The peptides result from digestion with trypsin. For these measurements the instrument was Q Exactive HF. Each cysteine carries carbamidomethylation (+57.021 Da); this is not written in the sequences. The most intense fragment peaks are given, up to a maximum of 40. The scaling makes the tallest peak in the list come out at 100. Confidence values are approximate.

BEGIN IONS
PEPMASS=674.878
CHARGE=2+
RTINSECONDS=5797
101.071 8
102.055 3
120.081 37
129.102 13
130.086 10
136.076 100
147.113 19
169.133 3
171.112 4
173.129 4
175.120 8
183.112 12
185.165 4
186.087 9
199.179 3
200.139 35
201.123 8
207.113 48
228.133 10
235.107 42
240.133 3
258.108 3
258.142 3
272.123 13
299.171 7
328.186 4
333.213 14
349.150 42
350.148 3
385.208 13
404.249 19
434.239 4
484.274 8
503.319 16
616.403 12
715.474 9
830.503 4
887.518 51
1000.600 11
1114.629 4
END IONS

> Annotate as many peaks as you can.
147.113 y1, 333.213 y3, 404.249 y4, 503.319 y5, 616.403 y6, 715.474 y7, 830.503 y8, 887.518 y9, 1000.600 y10, 235.107 b2, 349.150 b3, 129.102 y1-H2O, 130.086 y1-NH3, 207.113 a2, 171.112 int(IG), 186.087 int(AN), 200.139 int(NI-CO), 228.133 int(NI), 240.133 int(VAS-H2O), 258.142 int(VAS), 272.123 int(GDV), 299.171 int(ANI), 328.186 int(DVI), 385.208 int(IGDV), 136.076 Imm-Y, 350.148 b3 isotope

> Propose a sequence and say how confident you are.
YANIGDVIVASVK
ID confidence: confident

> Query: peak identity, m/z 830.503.
m/z 830.503 corresponds to y8, i.e. the last 8 residues (DVIVASVK), charge 1+.

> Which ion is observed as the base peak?
The peak at m/z 136.076 belongs to Imm-Y, i.e. the immonium ion of tyrosine.

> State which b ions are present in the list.
b2 and b3.